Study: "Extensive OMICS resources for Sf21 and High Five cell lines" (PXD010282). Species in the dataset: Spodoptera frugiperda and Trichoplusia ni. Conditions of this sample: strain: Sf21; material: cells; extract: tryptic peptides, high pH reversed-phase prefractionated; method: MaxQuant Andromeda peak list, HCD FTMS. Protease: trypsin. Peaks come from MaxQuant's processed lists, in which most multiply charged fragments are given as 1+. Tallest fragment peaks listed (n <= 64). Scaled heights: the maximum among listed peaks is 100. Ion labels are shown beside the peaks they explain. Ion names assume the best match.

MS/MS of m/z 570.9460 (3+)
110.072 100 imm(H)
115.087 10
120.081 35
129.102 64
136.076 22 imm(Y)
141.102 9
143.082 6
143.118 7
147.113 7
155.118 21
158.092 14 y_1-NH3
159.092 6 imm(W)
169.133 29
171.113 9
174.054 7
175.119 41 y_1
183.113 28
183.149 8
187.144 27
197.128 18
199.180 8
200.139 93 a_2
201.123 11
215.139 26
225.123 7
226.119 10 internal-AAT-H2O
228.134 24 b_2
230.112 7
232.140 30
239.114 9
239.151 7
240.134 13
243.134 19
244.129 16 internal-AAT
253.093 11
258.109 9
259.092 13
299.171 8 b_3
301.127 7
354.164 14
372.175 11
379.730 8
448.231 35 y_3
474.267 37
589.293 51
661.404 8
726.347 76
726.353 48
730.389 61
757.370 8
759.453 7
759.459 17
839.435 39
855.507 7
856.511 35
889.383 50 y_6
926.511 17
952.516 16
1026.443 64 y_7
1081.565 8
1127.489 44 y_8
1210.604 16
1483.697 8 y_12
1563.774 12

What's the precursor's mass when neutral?
1709.816 Da = 3 × (m/z − 1.00728).

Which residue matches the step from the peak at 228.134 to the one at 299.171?
The gap is 71.037, which matches alanine (A), residue mass 71.037.

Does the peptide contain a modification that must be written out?
Negative.

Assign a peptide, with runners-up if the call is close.
1. NLAATLTHYYDSWR, 0.99